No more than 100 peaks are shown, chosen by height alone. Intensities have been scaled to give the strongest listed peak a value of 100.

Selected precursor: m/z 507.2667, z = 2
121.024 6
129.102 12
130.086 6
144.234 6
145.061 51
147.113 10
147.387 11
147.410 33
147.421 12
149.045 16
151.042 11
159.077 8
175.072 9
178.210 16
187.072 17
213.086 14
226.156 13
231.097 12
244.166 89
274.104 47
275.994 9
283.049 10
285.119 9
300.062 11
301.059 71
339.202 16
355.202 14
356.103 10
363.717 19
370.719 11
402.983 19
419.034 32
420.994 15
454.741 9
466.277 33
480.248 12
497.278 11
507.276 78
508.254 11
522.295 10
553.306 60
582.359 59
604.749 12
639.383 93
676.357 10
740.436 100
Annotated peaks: 147.113 [y1 +K], 244.166 [y2 +P], 582.359 [y5 +PLQ], 639.383 [y6 +G], 740.436 [y7 +T], 370.719 [y7^2], 145.061 [b2 +SG], 274.104 [b3 +E], 129.102 [y1-18], 130.086 [y1-17], 226.156 [y2-18], 355.202 [y3-17], 159.077 [internal TG], 187.072 [internal GE], 213.086 [internal ET-18], 231.097 [internal ET], 339.202 [internal PLQ]
Peptide: SGETGPLQPK (99%)
Modified residues: none
Elemental formula: C43H72N12O16
Monoisotopic mass: 1012.5189 Da
Matched intensity: 50%
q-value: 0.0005
Protein: Transcription initiation factor TFIID subunit 11 (LOC113493074, A0A7E5VEK4)
Taxon: Trichoplusia ni
Precursor neutral mass: 1012.519 Da

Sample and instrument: The study covers Spodoptera frugiperda and Trichoplusia ni. Conditions of this sample: strain: High Five; material: cells; extract: tryptic peptides, high pH reversed-phase prefractionated; method: MaxQuant Andromeda peak list, HCD FTMS. Digestion was done with trypsin. Peaks come from MaxQuant's processed lists, in which most multiply charged fragments are given as 1+.